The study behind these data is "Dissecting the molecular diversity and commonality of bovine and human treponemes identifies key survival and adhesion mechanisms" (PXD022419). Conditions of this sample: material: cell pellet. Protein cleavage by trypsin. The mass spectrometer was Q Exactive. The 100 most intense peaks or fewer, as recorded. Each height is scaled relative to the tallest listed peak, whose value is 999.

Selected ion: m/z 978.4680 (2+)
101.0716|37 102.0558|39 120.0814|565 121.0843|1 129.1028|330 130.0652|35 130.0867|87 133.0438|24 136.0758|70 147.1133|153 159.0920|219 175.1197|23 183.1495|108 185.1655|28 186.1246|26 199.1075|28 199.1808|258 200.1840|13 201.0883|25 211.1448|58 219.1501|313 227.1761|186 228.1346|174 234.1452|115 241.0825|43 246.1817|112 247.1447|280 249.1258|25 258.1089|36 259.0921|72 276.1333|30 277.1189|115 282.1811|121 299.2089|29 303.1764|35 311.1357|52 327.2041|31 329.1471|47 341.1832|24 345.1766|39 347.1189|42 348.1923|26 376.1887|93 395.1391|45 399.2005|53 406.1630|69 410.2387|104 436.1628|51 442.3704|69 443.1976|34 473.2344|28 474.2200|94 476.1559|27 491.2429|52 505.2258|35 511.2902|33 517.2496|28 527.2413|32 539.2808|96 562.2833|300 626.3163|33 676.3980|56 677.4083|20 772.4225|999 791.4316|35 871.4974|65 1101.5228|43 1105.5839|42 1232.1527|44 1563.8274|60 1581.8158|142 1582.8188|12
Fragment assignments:
- 147.1133: y1 +K
- 234.1452: y2 +S
- 491.2429: y4 +QE
- 562.2833: y5 +A
- 772.4225: y7 +PL
- 871.4974: y8 +V
- 1105.5839: y10 +SF
- 247.1447: b2 +VF
- 376.1887: b3 +E
- 505.2258: b4 +E
- 129.1028: y1-H2O
- 130.0867: y1-NH3
- 345.1766: y3-H2O
- 473.2344: y4-H2O
- 474.2200: y4-NH3
- 219.1501: a2
- 348.1923: a3
- 183.1495: int PL-CO
- 211.1448: int PL
- 241.0825: int EE-H2O
- 249.1258: int FE-CO
- 258.1089: int QE
- 259.0921: int EE
- 277.1189: int FE
- 282.1811: int PLA
- 311.1357: int AQE-H2O
- 329.1471: int AQE
- 347.1189: int WC[+57.0215]
- 395.1391: int C[+57.0215]SF
- 406.1630: int FEE
- 410.2387: int PLAQ
- 539.2808: int PLAQE
- 626.3163: int PLAQES
- 101.0716: immonium Q
- 102.0558: immonium E
- 120.0814: immonium F
- 133.0438: immonium C(cam)
- 159.0920: immonium W
- 121.0843: immonium F isotope
Candidates:
* VFEEWC[+57.0215]SFVPLAQESK 0.99
Modified residues: carbamidomethylation on C6; Calculated monoisotopic mass: 1954.9135 Da; Explained intensity: 73%; Backbone bonds with an ion: 10 of 15; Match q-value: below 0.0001; Protein match: Methyl-accepting chemotaxis protein (FUT82_16140, A0A0B7GWI5); Location: 152-167; Residues the ladder does not order: V1-F2, W5-C6, S7-F8, P10-L11, Q13-E14